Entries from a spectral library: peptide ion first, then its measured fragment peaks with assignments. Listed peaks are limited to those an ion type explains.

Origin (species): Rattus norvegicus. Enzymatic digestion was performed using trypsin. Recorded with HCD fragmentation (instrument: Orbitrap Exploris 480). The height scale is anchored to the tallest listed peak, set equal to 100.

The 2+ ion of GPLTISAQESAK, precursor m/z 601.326
127.087	43	a2
129.102	9	y1-H2O
147.112	8	y1
155.081	85	b2
230.113	12	int(QE-CO)
240.098	11	int(QE-H2O)
240.170	12	a3
258.108	16	int(QE)
268.165	23	b3
305.181	11	y3
329.145	10	int(AQE)
351.202	23	b4-H2O
369.213	18	b4
464.286	10	b5-H2O
633.323	18	y6
720.351	100	y7
833.435	60	y8
934.484	78	y9
1047.568	26	y10
Confidence: near certain

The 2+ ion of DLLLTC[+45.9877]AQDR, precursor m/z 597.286
175.119	15	y1
187.144	14	int(LT-CO)
199.180	24	int(LL-CO)
201.123	100	a2
215.139	12	int(LT)
227.175	11	int(LL)
229.118	79	b2
342.202	32	b3
474.225	6	y8-H2O++
489.237	9	y4
638.237	30	y5
739.285	92	y6
834.364	6	y7-H2O
852.369	77	y7
965.459	30	y8
Confidence: near certain

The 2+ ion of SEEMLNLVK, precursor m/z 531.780
129.102	11	y1-H2O
130.086	12	y1-NH3
147.113	27	y1
189.087	100	a2
217.082	79	b2
228.134	13	int(LN)
246.181	12	y2
346.124	22	b3
359.265	10	y3
473.311	19	y4
586.393	27	y5
717.433	34	y6
828.466	10	y7-H2O
846.475	78	y7
Confidence: near certain

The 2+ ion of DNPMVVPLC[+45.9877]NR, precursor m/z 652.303
175.119	9	y1
201.105	12	int(PM-CO)
229.100	22	int(PM)
230.077	20	b2
327.130	14	b3
328.169	26	int(PMV)
427.238	10	int(PMVV)
441.144	9	b4-NH3
458.172	14	b4
537.765	12	y9++
540.211	6	b5-NH3
557.237	7	b5
648.295	100	y5
747.364	56	y6
846.432	44	y7
977.473	17	y8
1074.526	14	y9
Confidence: near certain